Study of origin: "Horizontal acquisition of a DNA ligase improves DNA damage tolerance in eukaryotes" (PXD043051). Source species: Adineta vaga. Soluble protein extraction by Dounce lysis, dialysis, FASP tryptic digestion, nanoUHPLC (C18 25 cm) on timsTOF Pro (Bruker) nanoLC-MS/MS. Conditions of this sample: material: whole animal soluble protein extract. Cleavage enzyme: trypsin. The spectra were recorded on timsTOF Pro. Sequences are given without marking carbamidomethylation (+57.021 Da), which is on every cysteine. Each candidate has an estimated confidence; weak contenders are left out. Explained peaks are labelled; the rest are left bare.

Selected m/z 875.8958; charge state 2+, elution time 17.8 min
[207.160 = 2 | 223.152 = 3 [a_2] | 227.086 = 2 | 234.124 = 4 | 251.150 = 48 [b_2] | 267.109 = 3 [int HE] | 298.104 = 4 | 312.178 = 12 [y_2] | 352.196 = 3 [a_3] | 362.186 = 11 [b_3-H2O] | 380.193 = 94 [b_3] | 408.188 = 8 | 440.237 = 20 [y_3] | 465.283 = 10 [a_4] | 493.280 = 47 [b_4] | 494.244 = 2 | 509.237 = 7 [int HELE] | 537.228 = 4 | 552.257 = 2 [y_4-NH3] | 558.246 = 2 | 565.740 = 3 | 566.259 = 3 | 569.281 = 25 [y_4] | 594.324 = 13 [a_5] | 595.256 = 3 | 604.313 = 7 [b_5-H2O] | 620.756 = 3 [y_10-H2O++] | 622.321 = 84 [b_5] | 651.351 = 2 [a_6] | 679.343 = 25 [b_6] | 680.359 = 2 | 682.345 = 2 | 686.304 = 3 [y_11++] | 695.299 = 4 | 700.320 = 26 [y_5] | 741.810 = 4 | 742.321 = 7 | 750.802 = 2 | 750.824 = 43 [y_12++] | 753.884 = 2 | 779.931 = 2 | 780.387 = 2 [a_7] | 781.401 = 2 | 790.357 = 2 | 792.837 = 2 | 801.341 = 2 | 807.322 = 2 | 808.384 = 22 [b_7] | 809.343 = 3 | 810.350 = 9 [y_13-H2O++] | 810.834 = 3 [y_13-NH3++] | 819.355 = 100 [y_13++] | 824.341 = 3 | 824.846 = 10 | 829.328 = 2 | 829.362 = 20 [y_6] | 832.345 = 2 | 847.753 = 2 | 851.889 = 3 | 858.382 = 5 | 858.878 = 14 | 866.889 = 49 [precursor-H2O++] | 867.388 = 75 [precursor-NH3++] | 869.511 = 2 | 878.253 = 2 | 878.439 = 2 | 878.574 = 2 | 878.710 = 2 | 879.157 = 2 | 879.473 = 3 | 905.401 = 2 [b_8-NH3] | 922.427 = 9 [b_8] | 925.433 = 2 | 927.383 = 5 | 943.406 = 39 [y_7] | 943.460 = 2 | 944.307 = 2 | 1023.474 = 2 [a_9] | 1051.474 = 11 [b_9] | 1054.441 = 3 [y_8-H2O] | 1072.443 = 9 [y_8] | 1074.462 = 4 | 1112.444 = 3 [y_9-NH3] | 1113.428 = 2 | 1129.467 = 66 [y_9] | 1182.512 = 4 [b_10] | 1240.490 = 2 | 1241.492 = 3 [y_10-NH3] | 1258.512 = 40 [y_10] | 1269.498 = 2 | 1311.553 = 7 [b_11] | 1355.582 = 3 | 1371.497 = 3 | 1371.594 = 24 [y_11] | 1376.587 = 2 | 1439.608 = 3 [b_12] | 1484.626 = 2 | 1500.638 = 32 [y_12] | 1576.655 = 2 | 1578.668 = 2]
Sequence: IHELEGENEMEQHR (confidence 0.99)
Mods: none; Monoisotopic mass: 1749.7740 Da; Bonds covered: 12 of 13; Measured neutral mass: 1749.777 Da